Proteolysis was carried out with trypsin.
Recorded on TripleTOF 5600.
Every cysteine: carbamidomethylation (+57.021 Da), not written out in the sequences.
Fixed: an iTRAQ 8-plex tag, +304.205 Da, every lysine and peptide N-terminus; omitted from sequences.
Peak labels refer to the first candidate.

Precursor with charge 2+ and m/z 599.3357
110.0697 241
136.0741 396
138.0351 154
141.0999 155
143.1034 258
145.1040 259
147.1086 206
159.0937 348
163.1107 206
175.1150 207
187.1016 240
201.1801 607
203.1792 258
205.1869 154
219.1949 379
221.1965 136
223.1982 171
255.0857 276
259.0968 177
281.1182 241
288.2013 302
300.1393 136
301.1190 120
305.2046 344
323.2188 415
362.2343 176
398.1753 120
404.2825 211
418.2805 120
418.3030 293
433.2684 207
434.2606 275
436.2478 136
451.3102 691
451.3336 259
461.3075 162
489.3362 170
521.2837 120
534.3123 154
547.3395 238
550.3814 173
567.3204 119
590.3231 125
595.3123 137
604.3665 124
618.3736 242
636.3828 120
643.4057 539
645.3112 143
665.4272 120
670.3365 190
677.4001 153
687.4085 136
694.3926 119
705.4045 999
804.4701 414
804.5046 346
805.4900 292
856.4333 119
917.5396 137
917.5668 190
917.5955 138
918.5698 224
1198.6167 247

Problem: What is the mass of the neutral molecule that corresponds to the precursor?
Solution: Take the m/z, subtract 1.00728, multiply what remains by 2, and you get 1196.657 Da.

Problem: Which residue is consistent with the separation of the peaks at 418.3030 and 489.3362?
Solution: The gap comes to 71.0332. The residue that fits is alanine (A), residue mass 71.0371.

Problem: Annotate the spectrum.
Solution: 281.12 = y2 | 418.30 = b1 | 489.34 = b2 | 590.32 = precursor-H2O++ | 687.41 = b4-H2O | 705.40 = b4 | 804.47 = b5 | 917.57 = b6

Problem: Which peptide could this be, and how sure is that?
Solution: IASEVLFD
Reliability: 98%

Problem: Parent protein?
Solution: Isochorismatase-like domain-containing protein (Ahy_B03g062848, A0A444ZVX6), residues 233 to 240 (shared; other genes: 1).